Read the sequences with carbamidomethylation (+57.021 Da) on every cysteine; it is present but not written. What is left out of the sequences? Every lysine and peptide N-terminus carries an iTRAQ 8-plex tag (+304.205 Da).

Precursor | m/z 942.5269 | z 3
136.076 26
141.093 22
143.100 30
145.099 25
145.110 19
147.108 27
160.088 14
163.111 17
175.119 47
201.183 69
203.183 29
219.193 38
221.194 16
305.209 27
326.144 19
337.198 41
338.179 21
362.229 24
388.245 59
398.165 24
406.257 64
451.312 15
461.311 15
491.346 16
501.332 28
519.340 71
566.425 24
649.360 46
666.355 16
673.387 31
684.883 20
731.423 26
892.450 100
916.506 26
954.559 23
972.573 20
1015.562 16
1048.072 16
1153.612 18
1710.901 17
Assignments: y1+ +R at 175.12; y2+ +Y at 338.18; y5+ +TIN at 666.36; y7+ +PE at 892.45; y12+ at 1710.90; y18++ at 1153.61; b1+ +T at 406.26; b2+ +L at 519.34; b4+ +PN[Deamidated] at 731.42; b6+ +GQ at 916.51; b7+ +V at 1015.56; b2-H2O+ at 501.33; a2+ at 491.35; internal PN[Deamidated]GQ at 398.17; Imm-Y at 136.08; intact tag at 305.21
Peptide call: TLPN[Deamidated]GQVVGEVTKPETINYR isolated at M+1
Assignment confidence: 0.85
Alternative assignments: other - 0.15
Modified residues: deamidation on N4 | Elemental formula: C111[13C]14H206N32[15N]2O39 | Theoretical neutral mass: 2823.5592 Da | Explained intensity: 45% | Bond coverage: 10 of 19 | Precursor neutral mass: 2824.559 Da (M+1 peak)

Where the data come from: The biological source of the sample is Microcystis aeruginosa. Sample details: strain: FACHB-905; material: cells; medium: BG-11 with varied phosphorus; time: 7 days; mixed conditions: phosphorus 5.4 mg/L (2 replicates), 0.054 mg/L (3 replicates), 0 mg/L (3 replicates); fraction: SCX fraction 10. For digestion, trypsin was used. These are HCD spectra acquired on Q Exactive HF.